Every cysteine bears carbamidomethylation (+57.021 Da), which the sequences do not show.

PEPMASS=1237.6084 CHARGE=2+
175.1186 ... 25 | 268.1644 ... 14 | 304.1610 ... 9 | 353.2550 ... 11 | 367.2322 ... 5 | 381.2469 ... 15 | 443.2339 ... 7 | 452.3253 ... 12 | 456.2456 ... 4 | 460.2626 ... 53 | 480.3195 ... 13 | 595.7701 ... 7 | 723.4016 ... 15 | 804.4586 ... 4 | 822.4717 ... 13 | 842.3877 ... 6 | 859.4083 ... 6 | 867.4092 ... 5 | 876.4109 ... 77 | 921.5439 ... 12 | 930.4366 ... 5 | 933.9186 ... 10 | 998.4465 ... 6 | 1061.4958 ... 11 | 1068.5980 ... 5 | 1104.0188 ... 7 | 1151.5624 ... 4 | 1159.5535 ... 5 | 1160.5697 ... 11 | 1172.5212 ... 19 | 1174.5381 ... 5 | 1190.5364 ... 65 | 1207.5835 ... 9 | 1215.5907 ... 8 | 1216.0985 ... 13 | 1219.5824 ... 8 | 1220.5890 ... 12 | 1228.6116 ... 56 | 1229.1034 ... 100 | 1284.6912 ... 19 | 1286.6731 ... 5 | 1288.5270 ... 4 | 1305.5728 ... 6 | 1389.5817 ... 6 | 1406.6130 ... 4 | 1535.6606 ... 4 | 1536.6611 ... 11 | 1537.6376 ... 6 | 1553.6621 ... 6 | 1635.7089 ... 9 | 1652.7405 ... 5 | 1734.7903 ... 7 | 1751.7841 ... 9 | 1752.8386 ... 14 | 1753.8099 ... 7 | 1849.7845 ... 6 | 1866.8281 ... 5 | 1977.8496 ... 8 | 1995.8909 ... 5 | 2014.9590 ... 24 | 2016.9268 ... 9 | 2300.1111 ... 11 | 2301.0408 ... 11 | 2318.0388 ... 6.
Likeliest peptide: GPLLVQDVVFTDEMAHFDRER (very high, 99%)
Modifications: none
Molecular formula: C109H168N30O34S
Monoisotopic mass: 2473.2060 Da
Error: -1.5 ppm
Explained intensity: 86%
Bond coverage: 18 of 20
Residues the ladder does not order: G1-P2, F17-D18
Peak assignments:
175.1186 ... 25 (y1) | 268.1644 ... 14 (b3) | 304.1610 ... 9 (y2) | 353.2550 ... 11 (a4) | 367.2322 ... 5 (none) | 381.2469 ... 15 (b4) | 443.2339 ... 7 (y3-NH3) | 452.3253 ... 12 (a5) | 456.2456 ... 4 (internal-LVQD) | 460.2626 ... 53 (y3) | 480.3195 ... 13 (b5) | 595.7701 ... 7 (none) | 723.4016 ... 15 (b7) | 804.4586 ... 4 (b8-H2O) | 822.4717 ... 13 (b8) | 842.3877 ... 6 (y6-NH3) | 859.4083 ... 6 (y6) | 867.4092 ... 5 (y14-H2O(2+)) | 876.4109 ... 77 (y14(2+)) | 921.5439 ... 12 (b9) | 930.4366 ... 5 (y7) | 933.9186 ... 10 (y15(2+)) | 998.4465 ... 6 (none) | 1061.4958 ... 11 (y8) | 1068.5980 ... 5 (b10) | 1104.0188 ... 7 (y18(2+)) | 1151.5624 ... 4 (y19-H2O(2+)) | 1159.5535 ... 5 (none) | 1160.5697 ... 11 (y19(2+)) | 1172.5212 ... 19 (y9-H2O) | 1174.5381 ... 5 (none) | 1190.5364 ... 65 (y9) | 1207.5835 ... 9 (none) | 1215.5907 ... 8 (none) | 1216.0985 ... 13 (none) | 1219.5824 ... 8 (none) | 1220.5890 ... 12 (none) | 1228.6116 ... 56 (precursor-H2O(2+)) | 1229.1034 ... 100 (precursor-NH3(2+)) | 1284.6912 ... 19 (b12) | 1286.6731 ... 5 (none) | 1288.5270 ... 4 (y10-NH3) | 1305.5728 ... 6 (y10) | 1389.5817 ... 6 (y11-NH3) | 1406.6130 ... 4 (y11) | 1535.6606 ... 4 (y12-H2O) | 1536.6611 ... 11 (y12-NH3) | 1537.6376 ... 6 (none) | 1553.6621 ... 6 (y12) | 1635.7089 ... 9 (y13-NH3) | 1652.7405 ... 5 (y13) | 1734.7903 ... 7 (y14-NH3) | 1751.7841 ... 9 (y14) | 1752.8386 ... 14 (b16) | 1753.8099 ... 7 (none) | 1849.7845 ... 6 (y15-NH3) | 1866.8281 ... 5 (y15) | 1977.8496 ... 8 (y16-NH3) | 1995.8909 ... 5 (none) | 2014.9590 ... 24 (b18) | 2016.9268 ... 9 (none) | 2300.1111 ... 11 (b20) | 2301.0408 ... 11 (none) | 2318.0388 ... 6 (none).

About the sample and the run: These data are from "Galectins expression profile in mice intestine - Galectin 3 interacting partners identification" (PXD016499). Species sampled: Mus musculus. Jejunum enterocyte lysates (Triton X-100/NP40); lactose-agarose pull-down with on-bead trypsin/LysC digestion, or Gal3-His Ni-NTA pull-down, SDS-PAGE band, in-gel digestion, StageTip desalting; nanoLC-MS/MS on Q Exactive HF-X or Orbitrap Fusion. Sample conditions: strain: C57BL/6; material: jejunum enterocytes. enzyme=trypsin. The data were collected using HCD fragmentation.